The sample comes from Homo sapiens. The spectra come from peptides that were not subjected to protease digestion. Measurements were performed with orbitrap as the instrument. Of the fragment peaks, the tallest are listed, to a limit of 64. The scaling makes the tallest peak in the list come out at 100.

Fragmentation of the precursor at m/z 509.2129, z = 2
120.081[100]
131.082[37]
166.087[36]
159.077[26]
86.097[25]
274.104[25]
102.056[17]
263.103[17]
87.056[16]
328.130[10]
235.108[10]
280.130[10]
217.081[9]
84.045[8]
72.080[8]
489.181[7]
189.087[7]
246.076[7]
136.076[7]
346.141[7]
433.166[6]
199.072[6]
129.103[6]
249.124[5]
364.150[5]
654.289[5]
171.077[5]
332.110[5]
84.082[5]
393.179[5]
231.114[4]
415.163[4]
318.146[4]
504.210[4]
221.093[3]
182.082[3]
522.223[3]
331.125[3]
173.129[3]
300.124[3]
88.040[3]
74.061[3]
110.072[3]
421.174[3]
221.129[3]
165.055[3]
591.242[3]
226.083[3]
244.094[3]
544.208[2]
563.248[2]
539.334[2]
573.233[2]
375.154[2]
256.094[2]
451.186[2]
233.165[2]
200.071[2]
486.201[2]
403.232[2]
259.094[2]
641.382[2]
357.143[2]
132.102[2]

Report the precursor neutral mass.
1016.411 Da = 2 × (m/z − 1.00728).

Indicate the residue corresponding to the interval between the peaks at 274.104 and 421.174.
The residue mass of phenylalanine (F) is 147.068, which matches the gap of 147.070.

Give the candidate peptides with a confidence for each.
SADFTSENF
Confidence: secure, 99%

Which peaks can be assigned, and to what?
74.061 immonium T | 84.045 immonium E-H2O | 87.056 immonium N | 88.040 immonium D | 102.056 immonium E | 120.081 immonium F | 131.082 a2 | 159.077 b2 | 166.087 y1 | 171.077 internal TS-H2O | 189.087 internal TS | 199.072 internal SE-H2O | 217.081 internal SE | 221.129 internal FT-CO | 226.083 internal EN-H2O | 231.114 internal FT-H2O | 244.094 internal EN | 249.124 internal FT | 256.094 b3-H2O | 263.103 y2-NH3 | 274.104 b3 | 280.130 y2 | 331.125 internal SEN | 346.141 internal DFT-H2O | 364.150 internal DFT | 393.179 a4 | 421.174 b4 | 451.186 internal DFTS | 504.210 b5-H2O | 522.223 b5 | 591.242 b6-H2O

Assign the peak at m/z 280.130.
That peak, m/z 280.130, is y2: the last 2 residues (NF), charge 1+.